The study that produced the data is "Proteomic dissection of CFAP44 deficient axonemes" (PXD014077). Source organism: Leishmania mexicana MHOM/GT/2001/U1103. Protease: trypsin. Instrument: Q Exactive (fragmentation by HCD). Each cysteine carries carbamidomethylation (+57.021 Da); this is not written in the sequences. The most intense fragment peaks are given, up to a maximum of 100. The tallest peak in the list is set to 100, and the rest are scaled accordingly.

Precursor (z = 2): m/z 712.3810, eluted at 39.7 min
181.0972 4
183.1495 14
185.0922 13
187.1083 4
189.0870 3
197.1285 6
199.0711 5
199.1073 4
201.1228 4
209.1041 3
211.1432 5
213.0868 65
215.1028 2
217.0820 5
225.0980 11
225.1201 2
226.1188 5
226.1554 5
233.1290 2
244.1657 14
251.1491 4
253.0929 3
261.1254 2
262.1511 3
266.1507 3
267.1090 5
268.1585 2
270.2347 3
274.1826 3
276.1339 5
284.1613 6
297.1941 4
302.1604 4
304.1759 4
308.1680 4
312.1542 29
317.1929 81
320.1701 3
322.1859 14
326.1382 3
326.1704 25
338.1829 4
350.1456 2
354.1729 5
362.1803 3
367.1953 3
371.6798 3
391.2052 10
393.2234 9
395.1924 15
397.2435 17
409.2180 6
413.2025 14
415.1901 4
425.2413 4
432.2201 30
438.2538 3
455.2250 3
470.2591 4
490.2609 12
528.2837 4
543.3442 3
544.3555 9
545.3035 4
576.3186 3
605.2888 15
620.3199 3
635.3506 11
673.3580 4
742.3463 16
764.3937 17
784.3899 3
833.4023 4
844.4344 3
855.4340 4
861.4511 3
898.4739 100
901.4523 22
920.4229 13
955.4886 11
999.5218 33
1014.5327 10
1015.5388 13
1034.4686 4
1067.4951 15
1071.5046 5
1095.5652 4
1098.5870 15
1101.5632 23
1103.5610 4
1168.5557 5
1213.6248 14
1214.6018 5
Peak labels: 317.19 (y3 +AAR); 432.22 (y4 +N(deam)); 545.30 (y5 +I); 673.36 (y6 +Q); 898.47 (y8 +PQ); 999.52 (y9 +T); 1098.59 (y10 +V); 1213.62 (y11 +D); 211.14 (b2 +LP); 326.17 (b3 +D); 425.24 (b4 +V); 415.19 (y4-NH3); 784.39 (y7-NH3); 861.45 (b8-H2O); 183.15 (a2); 397.24 (a4); 312.15 (PDV internal); 413.20 (PDVT internal); 455.23 (TPQQ internal)
Candidate peptides:
- LPDVTPQQIN(deam)AAR: 99%
Mods: deamidation on N10; Calculated monoisotopic mass: 1422.7467 Da; Mass error: +0.5 ppm; Bonds covered: 8 of 12; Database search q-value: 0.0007; Source protein: Flagellar radial spoke protein (LMXM_13_0430, E9AP67); Residues: 248-260; Taxon: Leishmania mexicana; Measured neutral mass: 1422.747 Da; Order taken from the database: L1-P2, P6-Q7, A11-R13